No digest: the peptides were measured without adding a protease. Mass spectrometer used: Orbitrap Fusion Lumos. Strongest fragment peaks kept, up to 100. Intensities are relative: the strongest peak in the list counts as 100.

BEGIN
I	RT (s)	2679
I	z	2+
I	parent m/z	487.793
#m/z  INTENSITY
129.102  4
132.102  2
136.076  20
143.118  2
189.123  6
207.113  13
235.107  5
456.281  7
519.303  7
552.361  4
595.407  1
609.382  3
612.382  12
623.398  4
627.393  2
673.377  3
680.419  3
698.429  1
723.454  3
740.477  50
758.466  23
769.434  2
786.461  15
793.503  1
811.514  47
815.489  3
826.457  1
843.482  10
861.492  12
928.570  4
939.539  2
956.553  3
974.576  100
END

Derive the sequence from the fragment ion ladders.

Converting the precursor at m/z 487.793 (2+) to neutral mass gives 973.571 Da.

y-ion ladder, read starting at the C-terminus, from H2O plus a proton (19.018):
y1 132.102: +113.084 = L/I
y2 189.123: +57.021 = G
y(n) 456.281: +267.158 = a gap that this step does not resolve
y(n) 612.382: +156.101 = R
y(n) 740.477: +128.095 = K
y(n) 811.514: +71.037 = A
From the last y ion up to MH+: 163.06 = Y

b series, read from the N-terminus, beginning at a proton (1.007):
b2 235.107: +234.100 = a gap that fits A + Y, or F + S, or H + P (order open)
b4 519.303: +284.196 = a gap that fits K + R (order open)
b6 673.377: +154.074 = a gap that fits G + P (order open)
b7 786.461: +113.084 = L/I
b8 843.482: +57.021 = G
From the end of the b ladder to the whole peptide (MH+, less water): 113.09 = L/I

Reading, N- to C-terminus: YAKR[154.074 Da]LGL (unresolved stretches are given as masses). L stands for leucine or isoleucine, which have the same mass.

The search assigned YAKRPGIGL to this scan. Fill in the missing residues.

PG accounts for the 154.074 gap (calc. 154.074).
Total: 973.571 Da calculated, 973.571 Da from the precursor.

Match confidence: high
Assigned peaks: 132.102 -> y1 | 136.076 -> immonium Y | 189.123 -> y2 | 207.113 -> a2 | 235.107 -> b2 | 456.281 -> y5 | 519.303 -> b4 | 612.382 -> y6 | 673.377 -> b6 | 723.454 -> y7-NH3 | 740.477 -> y7 | 758.466 -> a7 | 769.434 -> b7-NH3 | 786.461 -> b7 | 811.514 -> y8 | 815.489 -> a8 | 826.457 -> b8-NH3 | 843.482 -> b8 | 974.576 -> precursor